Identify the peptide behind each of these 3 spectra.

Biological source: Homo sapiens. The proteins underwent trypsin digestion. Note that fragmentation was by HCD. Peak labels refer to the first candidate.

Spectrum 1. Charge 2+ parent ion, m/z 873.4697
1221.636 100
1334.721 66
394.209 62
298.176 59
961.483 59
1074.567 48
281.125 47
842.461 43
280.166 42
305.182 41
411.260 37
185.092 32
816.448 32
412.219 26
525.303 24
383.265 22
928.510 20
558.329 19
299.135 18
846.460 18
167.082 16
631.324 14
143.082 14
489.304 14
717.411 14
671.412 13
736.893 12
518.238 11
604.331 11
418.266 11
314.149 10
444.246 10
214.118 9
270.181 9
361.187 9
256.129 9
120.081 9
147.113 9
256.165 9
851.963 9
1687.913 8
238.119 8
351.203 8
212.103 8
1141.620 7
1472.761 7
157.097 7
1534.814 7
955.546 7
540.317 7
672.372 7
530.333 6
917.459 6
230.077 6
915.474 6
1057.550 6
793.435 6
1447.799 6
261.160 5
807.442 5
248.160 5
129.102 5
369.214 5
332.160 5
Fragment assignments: 147.113 [y1+ +K], 248.160 [y2+ +T], 305.182 [y3+ +G], 418.266 [y4+ +I], 489.304 [y5+ +A], 604.331 [y6+ +D], 717.411 [y7+ +L], 846.460 [y8+ +E], 961.483 [y9+ +D], 1074.567 [y10+ +I], 1221.636 [y11+ +F], 1334.721 [y12+ +I], 1447.799 [y13+ +I], 816.448 [y15++ +PS], 212.103 [b2+ +[Carbamyl]-AP], 299.135 [b3+ +S], 412.219 [b4+ +I], 525.303 [b5+ +I], 672.372 [b6+ +F], 129.102 [y1-H2O+], 1057.550 [y10-NH3+], 807.442 [y15-H2O++], 281.125 [b3-H2O+], 394.209 [b4-H2O+], 157.097 [internal PS-CO], 167.082 [internal PS-H2O], 185.092 [internal PS], 261.160 [internal IF], 280.166 [internal PSI-H2O], 298.176 [internal PSI], 411.260 [internal PSII], 558.329 [internal PSIIF], 671.412 [internal PSIIFI], 120.081 [imm(F)]
Possible peptides: {"[Carbamyl]-APSIIFIDELDAIGTK": 0.99}
PTMs: carbamylation on the N-terminus; Calculated monoisotopic mass: 1744.9247 Da; Precursor error: +0.1 ppm

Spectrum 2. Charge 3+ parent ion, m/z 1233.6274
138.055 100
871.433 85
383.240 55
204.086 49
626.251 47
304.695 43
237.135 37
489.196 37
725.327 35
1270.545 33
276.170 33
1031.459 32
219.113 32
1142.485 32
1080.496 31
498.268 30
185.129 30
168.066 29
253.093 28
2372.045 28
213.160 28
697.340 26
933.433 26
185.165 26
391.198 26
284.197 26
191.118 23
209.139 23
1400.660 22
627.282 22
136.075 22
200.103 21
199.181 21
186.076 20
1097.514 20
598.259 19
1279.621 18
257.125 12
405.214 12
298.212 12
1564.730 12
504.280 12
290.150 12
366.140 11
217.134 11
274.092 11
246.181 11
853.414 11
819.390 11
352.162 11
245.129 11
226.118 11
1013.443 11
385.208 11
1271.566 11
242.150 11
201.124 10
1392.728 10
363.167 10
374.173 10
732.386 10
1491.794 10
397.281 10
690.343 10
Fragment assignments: 246.181 [y2+ +VK], 383.240 [y3+ +H], 498.268 [y4+ +D], 871.433 [y7+ +PFE], 1031.459 [y8+ +C[Carbamidomethyl]], 1400.660 [y11+ +LQQ], 276.170 [b2+ +FK], 391.198 [b3+ +D], 504.280 [b4+ +L], 690.343 [b6+ +GE], 819.390 [b7+ +E], 933.433 [b8+ +N], 1080.496 [b9+ +F], 1279.621 [b11+ +KA], 1392.728 [b12+ +L], 1491.794 [b13+ +V], 853.414 [y7-H2O+], 1013.443 [y8-H2O+], 1142.485 [y9-NH3+], 1270.545 [y10-NH3+], 374.173 [b3-NH3+], 284.197 [internal ALV], 290.150 [internal AFA], 298.212 [internal LIA], 352.162 [internal DHV], 363.167 [internal AQY], 397.281 [internal ALVL], 405.214 [internal QYL], 489.196 [internal PFED], 725.327 [internal PFEDHV], 136.075 [imm(Y)]
Possible peptides: {"FKDLGEENFKALVLIAFAQYLQQC[Carbamidomethyl]PFEDHVK with an M+1 precursor": 0.85}
PTMs: carbamidomethylation on C24; Calculated monoisotopic mass: 3696.8650 Da

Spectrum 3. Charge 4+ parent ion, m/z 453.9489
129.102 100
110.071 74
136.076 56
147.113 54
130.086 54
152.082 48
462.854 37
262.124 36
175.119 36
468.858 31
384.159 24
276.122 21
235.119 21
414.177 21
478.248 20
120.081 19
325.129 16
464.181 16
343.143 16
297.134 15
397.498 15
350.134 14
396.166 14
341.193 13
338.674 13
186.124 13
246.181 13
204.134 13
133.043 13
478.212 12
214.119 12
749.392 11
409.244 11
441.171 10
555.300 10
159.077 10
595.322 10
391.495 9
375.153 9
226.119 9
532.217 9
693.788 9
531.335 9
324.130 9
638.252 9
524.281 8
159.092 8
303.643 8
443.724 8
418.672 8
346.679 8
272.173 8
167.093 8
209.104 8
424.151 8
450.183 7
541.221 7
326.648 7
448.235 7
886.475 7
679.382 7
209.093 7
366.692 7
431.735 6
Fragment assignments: 147.113 [y1+ +K], 246.181 [y2+ +V], 409.244 [y3+ +Y], 524.281 [y4+ +D], 366.692 [y6++ +HA], 443.724 [y8++ +PG], 343.143 [b2+ +[Acetyl]-HY], 414.177 [b3+ +A], 276.122 [b4++ +H], 326.648 [b5++ +T], 384.159 [b6++ +D], 464.181 [b7++ +C[Carbamidomethyl]], 541.221 [b9++ +PG], 468.858 [b12+++ +HAD], 129.102 [y1-H2O+], 130.086 [y1-NH3+], 325.129 [b2-H2O+], 396.166 [b3-H2O+], 375.153 [b6-H2O++], 152.082 [a1+], 209.104 [internal AH], 324.130 [internal HAD], 350.134 [internal ADY], 110.071 [imm(H)], 133.043 [imm(C(cam))], 136.076 [imm(Y)]
Possible peptides: {"[Acetyl]-HYAHTDC[Carbamidomethyl]PGHADYVK": 0.99}
PTMs: acetylation on the N-terminus and carbamidomethylation on C7; Calculated monoisotopic mass: 1811.7686 Da; Precursor error: -1.1 ppm